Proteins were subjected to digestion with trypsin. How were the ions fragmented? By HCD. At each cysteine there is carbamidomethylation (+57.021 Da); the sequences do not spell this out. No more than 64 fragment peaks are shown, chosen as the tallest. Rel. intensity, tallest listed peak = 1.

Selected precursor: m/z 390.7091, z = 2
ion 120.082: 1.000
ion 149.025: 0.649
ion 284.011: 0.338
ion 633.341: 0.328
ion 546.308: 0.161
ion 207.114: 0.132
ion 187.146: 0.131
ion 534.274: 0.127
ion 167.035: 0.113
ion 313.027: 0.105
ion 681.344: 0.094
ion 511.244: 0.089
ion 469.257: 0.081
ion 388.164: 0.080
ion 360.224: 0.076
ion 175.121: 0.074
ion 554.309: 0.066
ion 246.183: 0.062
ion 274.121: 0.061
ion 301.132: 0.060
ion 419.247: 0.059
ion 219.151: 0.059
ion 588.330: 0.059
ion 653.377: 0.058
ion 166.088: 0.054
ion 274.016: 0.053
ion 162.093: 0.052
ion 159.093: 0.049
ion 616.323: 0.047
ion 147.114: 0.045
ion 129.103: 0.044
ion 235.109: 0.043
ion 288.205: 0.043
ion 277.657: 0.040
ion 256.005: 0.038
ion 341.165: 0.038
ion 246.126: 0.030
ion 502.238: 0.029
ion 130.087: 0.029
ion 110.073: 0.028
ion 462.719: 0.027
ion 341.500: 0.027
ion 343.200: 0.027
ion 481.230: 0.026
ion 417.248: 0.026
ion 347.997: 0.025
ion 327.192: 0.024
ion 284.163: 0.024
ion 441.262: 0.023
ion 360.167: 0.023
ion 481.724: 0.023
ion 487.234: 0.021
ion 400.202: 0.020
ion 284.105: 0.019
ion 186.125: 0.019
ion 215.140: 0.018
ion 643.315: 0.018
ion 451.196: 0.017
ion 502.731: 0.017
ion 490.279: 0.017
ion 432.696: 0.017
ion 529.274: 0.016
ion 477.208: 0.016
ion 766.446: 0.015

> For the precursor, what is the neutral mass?
Multiplying (m/z − 1.00728) by 2 gives a neutral mass of 779.404 Da.

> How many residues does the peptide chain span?
Residue count: 6.

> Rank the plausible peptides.
FSWNVK (0.98)

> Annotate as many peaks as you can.
120.082 = imm. F, 129.103 = y1-18, 130.087 = y1-17, 147.114 = y1, 159.093 = imm. W, 207.114 = a2, 235.109 = b2, 246.183 = y2, 343.200 = y3-17, 360.224 = y3, 388.164 = int. SWN, 400.202 = int. WNV, 487.234 = int. SWNV, 546.308 = y4, 633.341 = y5